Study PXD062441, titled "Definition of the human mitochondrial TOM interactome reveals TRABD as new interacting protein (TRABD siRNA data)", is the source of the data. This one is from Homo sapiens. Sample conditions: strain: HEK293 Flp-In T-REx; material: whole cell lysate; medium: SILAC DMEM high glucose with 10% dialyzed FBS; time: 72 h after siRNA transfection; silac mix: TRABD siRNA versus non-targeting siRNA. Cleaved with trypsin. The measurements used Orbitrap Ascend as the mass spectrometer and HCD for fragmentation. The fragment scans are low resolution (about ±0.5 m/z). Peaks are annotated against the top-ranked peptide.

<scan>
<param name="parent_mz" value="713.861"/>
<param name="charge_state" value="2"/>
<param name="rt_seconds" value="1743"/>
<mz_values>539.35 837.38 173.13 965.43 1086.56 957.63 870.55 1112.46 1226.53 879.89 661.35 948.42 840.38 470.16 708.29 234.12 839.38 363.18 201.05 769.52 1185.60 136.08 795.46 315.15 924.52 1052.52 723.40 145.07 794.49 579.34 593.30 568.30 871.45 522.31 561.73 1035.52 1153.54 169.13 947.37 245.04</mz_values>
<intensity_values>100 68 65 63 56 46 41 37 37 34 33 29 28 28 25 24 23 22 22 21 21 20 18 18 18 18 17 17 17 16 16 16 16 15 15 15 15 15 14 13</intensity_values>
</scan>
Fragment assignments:
* 145.07 = b1+
* 470.16 = b4+
* 522.31 = y5-NH3+
* 539.35 = y5+
* 593.30 = y11++
* 769.52 = y7+
* 870.55 = y8+
* 871.45 = y8+ M+1
* 957.63 = y9+
* 1086.56 = y10+
* 1153.54 = b11+
* 1185.60 = y11+
Match: [+57.0215]-SPVESTTEPPAVR
Probability: 0.85
Mods: carbamidomethylation on the N-terminus
Calculated mass: 1425.7100 Da
Backbone bonds with an ion: 8 of 12
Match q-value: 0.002
Protein: Protein transport protein Sec24C (SEC24C, P53992)
Protein positions: 957-969
Protein's organism: Homo sapiens
Measured neutral mass: 1425.707 Da